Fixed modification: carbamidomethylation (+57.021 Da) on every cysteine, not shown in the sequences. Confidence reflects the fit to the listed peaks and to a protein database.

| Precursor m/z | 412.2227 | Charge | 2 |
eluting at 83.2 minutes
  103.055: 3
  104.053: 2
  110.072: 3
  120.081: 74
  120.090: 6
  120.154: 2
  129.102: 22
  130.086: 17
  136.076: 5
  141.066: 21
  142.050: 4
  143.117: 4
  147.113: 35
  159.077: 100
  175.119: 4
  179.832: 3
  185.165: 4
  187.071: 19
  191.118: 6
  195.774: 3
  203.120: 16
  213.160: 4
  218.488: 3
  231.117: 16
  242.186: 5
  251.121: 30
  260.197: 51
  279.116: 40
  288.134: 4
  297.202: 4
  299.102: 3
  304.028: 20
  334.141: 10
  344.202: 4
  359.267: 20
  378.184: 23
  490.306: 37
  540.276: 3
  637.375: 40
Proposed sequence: DAFMVLK, almost certain
Molecular formula: C38H62N8O10S; Error: -0.1 ppm; Share of listed intensity explained: 85%; Bonds covered: 5 of 6; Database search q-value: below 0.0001; From protein: Amino acid carrier protein (dagA, A0AAI8QH75); Position in protein: 49-55; Taxon: Helicobacter cinaedi; Residues the ladder does not order: D1-A2
Interpreted peaks:
  103.055: 3 [unknown]
  104.053: 2 [imm M]
  110.072: 3 [unknown]
  120.081: 74 [imm F]
  120.090: 6 [unknown]
  120.154: 2 [unknown]
  129.102: 22 [y(1)-H2O]
  130.086: 17 [y(1)-NH3]
  136.076: 5 [unknown]
  141.066: 21 [unknown]
  142.050: 4 [unknown]
  143.117: 4 [unknown]
  147.113: 35 [y(1)]
  159.077: 100 [a(2)]
  175.119: 4 [unknown]
  179.832: 3 [unknown]
  185.165: 4 [internal-VL-CO]
  187.071: 19 [b(2)]
  191.118: 6 [unknown]
  195.774: 3 [unknown]
  203.120: 16 [internal-MV-CO]
  213.160: 4 [internal-VL]
  218.488: 3 [unknown]
  231.117: 16 [internal-MV]
  242.186: 5 [y(2)-H2O]
  251.121: 30 [internal-FM-CO]
  260.197: 51 [y(2)]
  279.116: 40 [internal-FM]
  288.134: 4 [unknown]
  297.202: 4 [unknown]
  299.102: 3 [unknown]
  304.028: 20 [unknown]
  334.141: 10 [b(3)]
  344.202: 4 [internal-MVL]
  359.267: 20 [y(3)]
  378.184: 23 [internal-FMV]
  490.306: 37 [y(4)]
  540.276: 3 [unknown]
  637.375: 40 [y(5)]

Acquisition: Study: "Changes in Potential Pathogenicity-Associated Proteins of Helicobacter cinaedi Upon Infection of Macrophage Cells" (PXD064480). Species: Helicobacter cinaedi CCUG 18818 = ATCC BAA-847. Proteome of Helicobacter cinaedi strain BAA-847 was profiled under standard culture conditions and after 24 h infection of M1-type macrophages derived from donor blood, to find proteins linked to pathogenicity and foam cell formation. The sample: strain: ATCC BAA-847. The proteins underwent trypsin digestion. Tandem mass spectra were obtained on Q Exactive HF.